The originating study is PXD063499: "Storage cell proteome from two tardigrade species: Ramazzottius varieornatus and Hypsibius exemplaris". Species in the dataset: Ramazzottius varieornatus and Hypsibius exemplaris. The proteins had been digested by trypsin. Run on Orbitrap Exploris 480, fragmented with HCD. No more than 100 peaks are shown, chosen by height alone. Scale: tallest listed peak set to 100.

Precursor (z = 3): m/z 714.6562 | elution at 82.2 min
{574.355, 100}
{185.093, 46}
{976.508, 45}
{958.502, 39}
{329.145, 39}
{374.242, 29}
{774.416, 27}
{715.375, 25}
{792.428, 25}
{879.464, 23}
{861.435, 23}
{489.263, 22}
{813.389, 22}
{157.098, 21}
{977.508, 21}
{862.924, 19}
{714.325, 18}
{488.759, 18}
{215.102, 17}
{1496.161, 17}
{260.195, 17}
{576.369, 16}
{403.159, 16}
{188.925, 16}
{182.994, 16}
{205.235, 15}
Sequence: VDNFETTEDDPSW(diox)SINIK, 40%
Precursor neutral mass: 2140.947 Da
Peak assignments: [(157.098, "internal PS-CO"), (185.093, "internal PS"), (215.102, "b2+"), (260.195, "y2+"), (329.145, "b3+"), (374.242, "y3+"), (403.159, "internal PSW(diox)"), (488.759, "y8++"), (489.263, "y8++ M+1"), (574.355, "y5+"), (774.416, "y6-H2O+"), (792.428, "y6+"), (879.464, "y7+"), (958.502, "y8-H2O+"), (976.508, "y8+"), (977.508, "y8+ M+1")]